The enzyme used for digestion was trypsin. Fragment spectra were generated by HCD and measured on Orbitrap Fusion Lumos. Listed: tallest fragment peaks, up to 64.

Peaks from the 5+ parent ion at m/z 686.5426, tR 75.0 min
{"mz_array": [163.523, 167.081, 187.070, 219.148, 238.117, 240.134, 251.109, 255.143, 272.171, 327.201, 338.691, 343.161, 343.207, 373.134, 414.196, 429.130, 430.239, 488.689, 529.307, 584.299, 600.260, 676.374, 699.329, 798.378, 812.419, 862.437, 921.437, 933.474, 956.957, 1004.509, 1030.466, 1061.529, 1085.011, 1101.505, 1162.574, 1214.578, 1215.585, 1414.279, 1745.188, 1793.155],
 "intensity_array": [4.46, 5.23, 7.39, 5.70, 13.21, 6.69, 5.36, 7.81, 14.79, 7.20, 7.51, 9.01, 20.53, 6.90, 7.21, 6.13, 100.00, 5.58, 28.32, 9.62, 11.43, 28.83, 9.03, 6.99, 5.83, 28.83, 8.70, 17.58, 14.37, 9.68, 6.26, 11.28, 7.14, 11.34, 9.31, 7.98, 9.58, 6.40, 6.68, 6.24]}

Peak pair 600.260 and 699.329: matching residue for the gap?
gap=99.069; residue=valine (V); residue mass=99.068

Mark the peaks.
ion	m/z
y2 +PR	272.17
y3 +A	343.21
y4 +S	430.24
y5 +V	529.31
y6 +F	676.37
y6^2	338.69
y8 +GE	862.44
y9 +A	933.47
y10 +A	1004.51
y11 +G	1061.53
y12 +T	1162.57
b4	343.16
b5 +A	414.20
b7 +AD	600.26
b8 +V	699.33
b9 +L	812.42
b18^2	921.44
b19^2 +A	956.96
y2-17	255.14
b16-18^2	798.38
int. DA	187.07
int. DAAD	373.13

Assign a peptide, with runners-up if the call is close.
AGVDAADVLGFDLMTHDLAPSAVTGAAGEFVSAPR, 99%

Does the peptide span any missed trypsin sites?
It has none.

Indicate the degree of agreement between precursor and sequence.
Compared with the calculated m/z (686.5416), the error amounts to +1.4 ppm.